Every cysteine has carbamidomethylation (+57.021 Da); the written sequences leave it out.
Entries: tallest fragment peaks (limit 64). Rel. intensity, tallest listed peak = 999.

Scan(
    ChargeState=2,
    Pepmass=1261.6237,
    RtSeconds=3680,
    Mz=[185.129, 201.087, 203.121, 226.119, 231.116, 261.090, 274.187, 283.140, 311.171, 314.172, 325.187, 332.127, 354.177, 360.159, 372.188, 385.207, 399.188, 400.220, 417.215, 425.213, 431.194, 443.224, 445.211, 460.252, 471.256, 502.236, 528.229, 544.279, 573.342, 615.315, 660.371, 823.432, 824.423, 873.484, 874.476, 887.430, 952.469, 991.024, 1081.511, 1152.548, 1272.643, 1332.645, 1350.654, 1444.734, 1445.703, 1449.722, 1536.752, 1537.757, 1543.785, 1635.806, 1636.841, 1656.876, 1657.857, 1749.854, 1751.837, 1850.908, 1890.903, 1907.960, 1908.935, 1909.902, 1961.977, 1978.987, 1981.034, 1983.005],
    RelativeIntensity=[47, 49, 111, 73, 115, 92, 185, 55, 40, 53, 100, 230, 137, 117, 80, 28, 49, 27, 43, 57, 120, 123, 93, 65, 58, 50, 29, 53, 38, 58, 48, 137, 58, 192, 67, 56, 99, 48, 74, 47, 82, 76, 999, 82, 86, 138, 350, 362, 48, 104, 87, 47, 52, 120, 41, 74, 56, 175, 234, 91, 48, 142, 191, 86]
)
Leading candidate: VMEALAGTNVSVPTAEEYSLGEVR (confidence 99%)
Formula: C108H176N28O39S; Calculated monoisotopic mass: 2521.2370 Da; Intensity explained: 70%; Cleavages seen: 19 of 23; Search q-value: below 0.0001; Organism: Leishmania mexicana; Precursor neutral mass: 2521.233 Da; Order taken from the database: V1-M2, P13-T14, G21-E22, V23-R24
Explained peaks:
- 1350.654: y12
- 1537.757: y14 isotope
- 1536.752: y14
- 332.127: int(MEA)
- 274.187: y2
- 1907.960: y18
- 1978.987: y19
- 1449.722: y13
- 823.432: y7
- 443.224: y4-NH3
- 431.194: b4
- 1749.854: y16
- 360.159: b3
- 231.116: b2
- 203.121: a2
- 1635.806: y15
- 952.469: y8
- 445.211: int(MEAL)
- 261.090: int(ME)
- 372.188: int(GTNV)
- 1332.645: y12-H2O
- 1081.511: y9
- 1850.908: y17
- 460.252: y4
- 615.315: b6
- 887.430: b9
- 1890.903: y18-NH3
- 314.172: int(EAL)
- 544.279: b5
- 201.087: int(EA)
- 399.188: int(PTAE)
- 1961.977: y19-NH3
- 660.371: y6
- 185.129: int(AL)
- 1152.548: y10
- 573.342: y5
- 528.229: int(PTAEE)
- 385.207: int(EALA)
- 400.220: int(NVSV)

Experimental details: Species of origin: Leishmania mexicana MHOM/GT/2001/U1103. The sample: strain: MHOM/GT/2001/U1103 Cas9 T7; material: flagellar skeletons (axonemes) of promastigotes; genotype: parental (Cas9 T7); extract: detergent- and salt-insoluble flagellar skeleton fraction. The sample was digested using trypsin. The spectra come from Q Exactive, and fragmentation was by HCD.